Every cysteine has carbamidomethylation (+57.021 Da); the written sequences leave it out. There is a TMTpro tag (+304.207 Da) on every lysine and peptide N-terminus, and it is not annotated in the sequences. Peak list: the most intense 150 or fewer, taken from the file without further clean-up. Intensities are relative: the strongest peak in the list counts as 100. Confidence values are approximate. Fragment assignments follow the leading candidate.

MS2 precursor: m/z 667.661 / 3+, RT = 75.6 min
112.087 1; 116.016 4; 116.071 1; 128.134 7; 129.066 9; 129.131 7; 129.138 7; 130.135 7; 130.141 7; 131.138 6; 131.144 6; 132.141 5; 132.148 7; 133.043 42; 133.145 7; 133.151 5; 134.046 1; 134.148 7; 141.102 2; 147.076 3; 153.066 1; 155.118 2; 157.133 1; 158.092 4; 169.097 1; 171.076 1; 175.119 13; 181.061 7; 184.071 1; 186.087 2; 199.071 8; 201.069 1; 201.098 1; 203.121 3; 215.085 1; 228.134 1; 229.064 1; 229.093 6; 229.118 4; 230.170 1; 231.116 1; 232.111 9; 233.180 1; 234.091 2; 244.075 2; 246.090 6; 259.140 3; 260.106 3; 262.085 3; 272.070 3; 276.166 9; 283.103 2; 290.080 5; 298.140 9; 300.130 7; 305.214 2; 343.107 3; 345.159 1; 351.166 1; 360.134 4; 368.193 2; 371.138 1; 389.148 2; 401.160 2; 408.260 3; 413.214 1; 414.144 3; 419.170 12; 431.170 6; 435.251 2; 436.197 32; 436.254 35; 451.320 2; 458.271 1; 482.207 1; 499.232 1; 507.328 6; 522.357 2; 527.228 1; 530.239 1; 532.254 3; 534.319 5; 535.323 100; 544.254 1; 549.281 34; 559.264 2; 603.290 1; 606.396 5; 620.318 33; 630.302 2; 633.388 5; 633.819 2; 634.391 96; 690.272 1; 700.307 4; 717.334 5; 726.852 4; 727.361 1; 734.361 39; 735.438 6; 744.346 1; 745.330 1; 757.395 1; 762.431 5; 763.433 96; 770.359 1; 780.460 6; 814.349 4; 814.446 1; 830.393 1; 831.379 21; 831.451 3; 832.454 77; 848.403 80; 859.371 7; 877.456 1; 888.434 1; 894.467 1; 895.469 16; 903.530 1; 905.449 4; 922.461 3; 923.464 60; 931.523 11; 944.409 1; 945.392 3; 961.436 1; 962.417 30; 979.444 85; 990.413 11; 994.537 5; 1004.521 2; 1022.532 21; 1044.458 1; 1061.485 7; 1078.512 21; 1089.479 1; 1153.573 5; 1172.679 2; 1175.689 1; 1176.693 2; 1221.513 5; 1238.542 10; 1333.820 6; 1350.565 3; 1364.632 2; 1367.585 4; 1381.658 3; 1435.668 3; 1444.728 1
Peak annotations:
y1 +R: 175.119
y2 +T: 276.166
y3 +C: 436.197
y4 +I: 549.281
y5 +A: 620.318
y6 +N: 734.361
y7 +N: 848.403
y8 +M: 979.444
y9 +V: 1078.512
y10 +C: 1238.542
y11 +E: 1367.585
b1 +M: 436.254
b2 +V: 535.323
b3 +V: 634.391
b4 +E: 763.433
b5 +C: 923.464
b6 +V: 1022.532
b7 +M: 1153.573
b9 +NN: 1381.658
y1-NH3: 158.092
y2-NH3: 259.140
y3-NH3: 419.170
y4-NH3: 532.254
y5-NH3: 603.290
y6-NH3: 717.334
y7-H2O: 830.393
y7-NH3: 831.379
y8-H2O: 961.436
y8-NH3: 962.417
y9-NH3: 1061.485
y10-NH3: 1221.513
y11-NH3: 1350.565
b5-H2O: 905.449
b6-H2O: 1004.521
b9-NH3: 1364.632
b10-NH3: 1435.668
a1: 408.260
a2: 507.328
a3: 606.396
a4: 735.438
a5: 895.469
a6: 994.537
internal-NA: 186.087
internal-NN-CO: 201.098
internal-VM-CO: 203.121
internal-NN: 229.093
internal-VE: 229.118
internal-VM: 231.116
internal-CV-CO: 232.111
internal-CT-CO: 234.091
internal-CT-H2O: 244.075
internal-MN: 246.090
internal-CV: 260.106
internal-CT: 262.085
internal-EC-H2O: 272.070
internal-EC: 290.080
internal-NNA: 300.130
internal-VMN: 345.159
internal-MNN: 360.134
internal-VEC-H2O: 371.138
internal-VEC: 389.148
internal-NNAI: 413.214
internal-MNNA: 431.170
Imm-R-NH3: 112.087
Imm-C(cam): 133.043
whole tag: 305.214
reporter ion: 128.134
reporter ion: 129.131
reporter ion: 129.138
reporter ion: 130.135
reporter ion: 130.141
reporter ion: 131.138
reporter ion: 131.144
reporter ion: 132.141
reporter ion: 132.148
reporter ion: 133.145
reporter ion: 133.151
reporter ion: 134.148
Imm-C(cam) M+1: 134.046
Top hit: MVVECVMNNAICTR (confidence 0.99)
Formula: C75[13C]7H142N22[15N]2O25S4 | Monoisotopic mass: 1999.9636 Da | Intensity explained: 81% | Bond coverage: 13 of 13 | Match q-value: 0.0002 | Organism: Rattus norvegicus | Observed mass: 1999.961 Da

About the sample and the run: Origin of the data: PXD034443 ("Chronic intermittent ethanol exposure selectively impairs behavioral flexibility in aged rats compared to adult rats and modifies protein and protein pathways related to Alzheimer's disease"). The sample analysed here came from Rattus norvegicus. The sample: material: hippocampus; time: aged (70 weeks old at start); tmt mix: ethanol gavage and water gavage rats; fraction: 11. The proteins were cleaved with trypsin. The instrument used was Q Exactive HF.